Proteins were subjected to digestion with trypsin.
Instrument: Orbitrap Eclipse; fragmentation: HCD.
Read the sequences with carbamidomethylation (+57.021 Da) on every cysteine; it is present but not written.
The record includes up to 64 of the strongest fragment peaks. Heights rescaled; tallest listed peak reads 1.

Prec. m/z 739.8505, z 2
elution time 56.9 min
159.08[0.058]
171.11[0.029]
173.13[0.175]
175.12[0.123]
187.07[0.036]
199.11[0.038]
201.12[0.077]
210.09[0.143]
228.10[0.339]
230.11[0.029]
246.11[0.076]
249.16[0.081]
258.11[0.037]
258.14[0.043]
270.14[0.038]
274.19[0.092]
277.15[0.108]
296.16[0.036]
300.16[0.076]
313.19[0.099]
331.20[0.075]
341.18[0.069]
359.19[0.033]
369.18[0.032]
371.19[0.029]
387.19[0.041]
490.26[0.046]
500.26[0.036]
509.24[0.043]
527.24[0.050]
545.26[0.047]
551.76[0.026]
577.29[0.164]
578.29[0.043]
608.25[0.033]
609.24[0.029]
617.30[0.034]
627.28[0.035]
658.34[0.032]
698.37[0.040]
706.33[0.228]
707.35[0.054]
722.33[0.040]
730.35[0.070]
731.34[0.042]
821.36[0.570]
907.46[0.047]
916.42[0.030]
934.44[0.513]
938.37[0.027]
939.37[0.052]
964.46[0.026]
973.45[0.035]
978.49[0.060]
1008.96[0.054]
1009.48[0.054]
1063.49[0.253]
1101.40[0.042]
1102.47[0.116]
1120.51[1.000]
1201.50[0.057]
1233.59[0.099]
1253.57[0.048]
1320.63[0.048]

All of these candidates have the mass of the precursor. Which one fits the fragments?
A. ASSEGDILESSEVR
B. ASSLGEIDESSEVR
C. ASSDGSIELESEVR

(B)

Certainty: 0.99
Annotated peaks:
- 175.12: y1
- 274.19: y2
- 490.26: y4
- 577.29: y5
- 706.33: y6
- 821.36: y7
- 934.44: y8
- 1063.49: y9
- 1120.51: y10
- 1233.59: y11
- 617.30: y11++
- 1320.63: y12
- 159.08: b2
- 246.11: b3
- 359.19: b4
- 545.26: b6
- 658.34: b7
- 916.42: y8-H2O
- 551.76: y10-H2O++
- 228.10: b3-H2O
- 341.18: b4-H2O
- 527.24: b6-H2O
- 331.20: a4
- 731.34: parent-NH3++
- 171.11: int(LG)
- 173.13: int(SL-CO)
- 187.07: int(GE)
- 201.12: int(SL)
- 258.14: int(SLG)
- 300.16: int(LGE)
- 387.19: int(SLGE)